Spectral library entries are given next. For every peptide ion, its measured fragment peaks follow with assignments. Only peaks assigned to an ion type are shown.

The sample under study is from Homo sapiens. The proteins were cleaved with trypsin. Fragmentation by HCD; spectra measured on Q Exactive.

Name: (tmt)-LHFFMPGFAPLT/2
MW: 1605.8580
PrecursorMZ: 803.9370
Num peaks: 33
120.081 380 imm. F
141.102 24 internal-AP-CO
155.081 248 internal-PG
169.097 98 internal-AP
183.149 915 internal-PL-CO
211.144 558 internal-PL
215.139 122 y2-H2O+
230.170 381 intact tag
233.150 99 y2+
257.140 24 internal-HF-CO
285.135 24 internal-HF
286.122 57 internal-MPG
302.150 261 internal-PGF
312.192 206 y3-H2O+
315.259 124 a1+
330.202 274 y3+
343.254 346 b1+
373.187 101 internal-PGFA
432.203 62 internal-HFF
452.320 138 a2+
480.314 658 b2+
530.285 114 b7++
599.387 183 a3+
627.382 749 b3+
746.456 301 a4+
774.450 999 b4+
877.495 254 a5+
905.490 890 b5+
1059.562 165 b7+
1178.635 112 a8+
1206.638 160 b8+
1249.680 29 a9+
1277.671 53 b9+
Estimated confidence: 99%

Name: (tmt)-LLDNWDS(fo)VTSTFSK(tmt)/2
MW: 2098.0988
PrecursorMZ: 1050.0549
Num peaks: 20
230.170 999 intact tag
315.260 205 a1+
343.254 420 b1+
376.276 449 y1+
456.339 135 b2+
463.308 242 y2+
543.370 60 a3+
571.366 543 b3+
610.376 139 y3+
685.406 43 b4+
711.423 124 y4+
798.458 51 y5+
899.504 142 y6+
986.514 117 b6+
998.571 43 y7+
1041.052 41 precursor-H2O++
1113.603 49 y8+
1228.631 41 y9+
1301.652 47 b9+
1528.745 62 y11+
Estimated confidence: 90%

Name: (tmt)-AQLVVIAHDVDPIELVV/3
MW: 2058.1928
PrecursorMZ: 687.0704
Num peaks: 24
183.149 81 internal-PI-CO
185.165 32 internal-LV-CO
211.144 26 internal-PI
213.160 25 internal-LV
230.170 159 intact tag
253.093 26 internal-HD
340.187 70 internal-PIE
429.266 63 b2+
467.189 80 internal-HDVD
531.337 65 b8++
542.351 103 b3+
588.850 459 b9++
638.383 144 b10++
641.418 153 b4+
695.897 999 b11++
740.486 250 b5+
744.424 118 b12++
791.961 21 b13-H2O++
800.968 34 b13++
853.571 164 b6+
865.487 33 b14++
924.609 240 b7+
1176.701 43 b9+
1390.789 74 b11+
Estimated confidence: 99%

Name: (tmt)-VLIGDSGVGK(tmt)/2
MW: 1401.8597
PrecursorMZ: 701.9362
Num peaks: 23
230.170 999 intact tag
301.244 277 a1+
329.239 530 b1+
376.276 411 y1+
414.327 27 a2+
433.297 271 y2+
442.323 508 b2+
527.411 58 a3+
532.367 65 y3+
555.406 167 b3+
589.389 119 y4+
612.430 27 b4+
659.390 29 y5-NH3+
676.418 391 y5+
692.930 28 precursor-H2O++
727.455 239 b5+
791.445 74 y6+
848.467 382 y7+
871.509 90 b7+
942.578 24 a8+
961.549 195 y8+
970.583 58 b8+
1074.637 218 y9+
Estimated confidence: 99%

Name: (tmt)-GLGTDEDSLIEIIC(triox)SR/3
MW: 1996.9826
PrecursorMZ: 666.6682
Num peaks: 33
158.093 21 y1-NH3+
175.119 201 y1+
215.139 27 internal-IE-CO
217.082 15 internal-TD
227.067 16 internal-DE-H2O
230.170 65 intact tag
243.134 43 internal-IE
244.141 53 y2-H2O+
245.077 44 internal-DE
245.125 36 y2-NH3+
262.151 999 y2+
287.192 32 b1+
372.281 30 a2+
395.134 25 y3-H2O+
400.276 60 b2+
413.145 135 y3+
457.298 65 b3+
526.230 43 y4+
530.351 16 a4+
540.335 29 b4-H2O+
558.346 83 b4+
639.315 13 y5+
655.361 14 b5-H2O+
673.372 260 b5+
774.420 13 a6+
802.415 76 b6+
917.442 202 b7+
976.481 33 a8+
986.464 203 b8-H2O+
1004.474 190 b8+
1089.560 36 a9+
1099.544 28 b9-H2O+
1117.556 70 b9+
Estimated confidence: 90%